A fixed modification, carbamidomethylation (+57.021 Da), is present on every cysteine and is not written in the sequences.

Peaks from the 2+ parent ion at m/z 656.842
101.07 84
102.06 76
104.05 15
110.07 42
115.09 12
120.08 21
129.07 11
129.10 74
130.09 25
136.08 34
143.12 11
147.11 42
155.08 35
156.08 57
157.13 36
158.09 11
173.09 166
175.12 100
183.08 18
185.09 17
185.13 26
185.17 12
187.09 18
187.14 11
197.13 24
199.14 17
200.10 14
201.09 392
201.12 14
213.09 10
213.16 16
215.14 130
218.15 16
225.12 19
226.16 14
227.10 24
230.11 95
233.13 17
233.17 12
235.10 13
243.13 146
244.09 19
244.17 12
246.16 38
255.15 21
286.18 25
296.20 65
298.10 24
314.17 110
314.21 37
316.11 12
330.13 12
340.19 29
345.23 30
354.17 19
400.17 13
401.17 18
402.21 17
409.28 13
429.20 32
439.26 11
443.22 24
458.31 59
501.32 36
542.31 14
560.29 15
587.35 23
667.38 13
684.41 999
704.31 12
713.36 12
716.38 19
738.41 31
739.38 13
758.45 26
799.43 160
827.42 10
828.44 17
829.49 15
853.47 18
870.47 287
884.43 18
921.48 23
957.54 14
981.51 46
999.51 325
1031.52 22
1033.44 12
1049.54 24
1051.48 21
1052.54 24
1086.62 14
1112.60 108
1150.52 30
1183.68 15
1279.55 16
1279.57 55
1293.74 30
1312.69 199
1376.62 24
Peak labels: y1+ at 175.12, y2+ at 246.16, y3+ at 345.23, y4+ at 458.31, y5+ at 587.35, y6+ at 684.41, y7+ at 799.43, y8+ at 870.47, y9+ at 999.51, y10+ at 1112.60, b2+ at 201.09, b3+ at 314.17, b4+ at 443.22, y1-NH3+ at 158.09, y6-NH3+ at 667.38, y9-H2O+ at 981.51, b2-H2O+ at 183.08, a2+ at 173.09, a3+ at 286.18, int. DP-CO at 185.09, int. LV-CO at 185.17, int. DP at 213.09, int. LV at 213.16, int. EI-CO at 215.14, int. EI-H2O at 225.12, int. PE at 227.10, int. EI at 243.13, int. PEL at 340.19, int. IEAD at 429.20, int. PELV at 439.26, imm E at 102.06
Putative IDs:
#1 AEIEADPELVAR | very strong
PTMs: none
Calculated mass: 1311.6670 Da
Bonds covered: 10 of 11
From protein: D-lactate dehydrogenase (cytochrome) (SRIMR7_04535, A0ABY3YUR1)
Protein's organism: Streptomyces rimosus
Neutral mass: 1311.669 Da
Order taken from the database: A1-E2

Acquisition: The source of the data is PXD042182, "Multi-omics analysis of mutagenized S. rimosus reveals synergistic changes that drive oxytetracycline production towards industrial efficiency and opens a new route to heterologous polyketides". Species of origin: Streptomyces rimosus subsp. rimosus. Cleaved with trypsin. Which instrument? Q Exactive HF. Peaks come from MaxQuant's processed lists, in which most multiply charged fragments are given as 1+.